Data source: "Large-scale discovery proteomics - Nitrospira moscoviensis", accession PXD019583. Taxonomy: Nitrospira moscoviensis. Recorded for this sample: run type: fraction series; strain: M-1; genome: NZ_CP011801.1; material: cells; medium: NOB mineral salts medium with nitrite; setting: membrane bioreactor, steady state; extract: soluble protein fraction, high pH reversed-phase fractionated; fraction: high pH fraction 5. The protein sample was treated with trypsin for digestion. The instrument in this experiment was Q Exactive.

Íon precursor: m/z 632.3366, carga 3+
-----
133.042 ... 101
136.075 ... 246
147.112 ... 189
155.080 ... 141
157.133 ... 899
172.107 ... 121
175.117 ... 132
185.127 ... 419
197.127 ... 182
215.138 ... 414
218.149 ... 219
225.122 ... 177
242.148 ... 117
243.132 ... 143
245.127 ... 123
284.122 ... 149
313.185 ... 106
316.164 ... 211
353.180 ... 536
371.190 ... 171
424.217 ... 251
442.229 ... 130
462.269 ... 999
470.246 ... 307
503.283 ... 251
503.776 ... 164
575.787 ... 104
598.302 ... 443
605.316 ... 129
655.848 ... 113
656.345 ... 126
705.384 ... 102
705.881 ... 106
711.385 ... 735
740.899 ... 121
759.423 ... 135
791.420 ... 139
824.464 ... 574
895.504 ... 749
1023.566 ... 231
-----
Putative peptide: ALETAVTPRPM[Oxidation]SHDLIK (prob. 99%)
Chemical formula: C82H139N23O26S
Share of listed intensity explained: 24%
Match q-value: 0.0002
Protein match: BFN domain-containing protein (NITMOv2_1763, A0A0K2GB60)
Precursor neutral mass: 1893.988 Da
Order not fixed by the main ion series: A1-L2, P8-S12, H13-I16
Explained peaks:
147.112 → y(1)
157.133 → a(2)
185.127 → b(2)
313.185 → y(5)^2
605.316 → y(10)^2
655.848 → y(11)^2
656.345 → y(11)^2 isotope
705.384 → y(12)^2
705.881 → y(12)^2 isotope
740.899 → y(13)^2
759.423 → y(14)-CH4SO^2
791.420 → y(14)^2